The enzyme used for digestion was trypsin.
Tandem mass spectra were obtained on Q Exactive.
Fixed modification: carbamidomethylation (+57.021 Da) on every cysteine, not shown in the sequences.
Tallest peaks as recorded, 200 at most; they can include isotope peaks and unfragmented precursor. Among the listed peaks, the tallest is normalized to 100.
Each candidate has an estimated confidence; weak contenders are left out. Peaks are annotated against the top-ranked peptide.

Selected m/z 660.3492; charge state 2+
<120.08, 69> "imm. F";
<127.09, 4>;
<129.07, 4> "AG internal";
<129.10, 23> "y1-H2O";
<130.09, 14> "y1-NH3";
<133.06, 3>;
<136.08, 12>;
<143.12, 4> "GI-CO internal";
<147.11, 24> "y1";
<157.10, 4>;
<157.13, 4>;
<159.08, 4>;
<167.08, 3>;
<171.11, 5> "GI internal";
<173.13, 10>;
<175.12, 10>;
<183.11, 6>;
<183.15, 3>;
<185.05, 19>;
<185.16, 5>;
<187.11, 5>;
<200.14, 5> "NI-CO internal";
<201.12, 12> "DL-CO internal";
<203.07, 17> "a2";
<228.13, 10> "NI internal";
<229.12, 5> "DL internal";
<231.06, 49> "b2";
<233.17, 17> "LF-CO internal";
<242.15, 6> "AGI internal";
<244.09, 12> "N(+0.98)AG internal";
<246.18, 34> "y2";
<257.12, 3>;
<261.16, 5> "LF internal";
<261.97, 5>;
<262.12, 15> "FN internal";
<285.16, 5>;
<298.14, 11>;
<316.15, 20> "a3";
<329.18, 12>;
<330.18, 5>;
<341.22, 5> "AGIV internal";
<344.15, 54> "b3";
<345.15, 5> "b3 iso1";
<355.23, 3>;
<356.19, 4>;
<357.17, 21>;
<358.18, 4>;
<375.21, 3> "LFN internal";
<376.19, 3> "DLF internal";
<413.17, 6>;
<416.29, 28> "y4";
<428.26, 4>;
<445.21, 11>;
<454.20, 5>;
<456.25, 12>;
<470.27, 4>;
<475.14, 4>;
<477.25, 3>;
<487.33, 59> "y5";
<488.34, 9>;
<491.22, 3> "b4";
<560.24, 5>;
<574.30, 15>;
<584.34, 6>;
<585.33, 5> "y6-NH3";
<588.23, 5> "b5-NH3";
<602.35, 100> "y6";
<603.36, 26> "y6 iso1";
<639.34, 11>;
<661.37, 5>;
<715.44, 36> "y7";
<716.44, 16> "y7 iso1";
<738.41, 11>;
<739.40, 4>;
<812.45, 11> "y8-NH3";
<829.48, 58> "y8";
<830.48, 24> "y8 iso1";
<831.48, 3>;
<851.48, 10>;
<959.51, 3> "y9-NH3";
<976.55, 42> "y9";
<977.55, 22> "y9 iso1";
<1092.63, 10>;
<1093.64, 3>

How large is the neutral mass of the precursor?
From (m/z − 1.00728) × 2 we get 1318.684 Da.

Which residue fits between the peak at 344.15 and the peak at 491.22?
The gap equals 147.07 and corresponds to phenylalanine (F), which has a residue mass of 147.07.

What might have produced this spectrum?
DDLFNIN(+0.98)AGIVK
Match confidence: high

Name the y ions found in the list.
y1, y2, y4, y5, y6, y7, y8 and y9.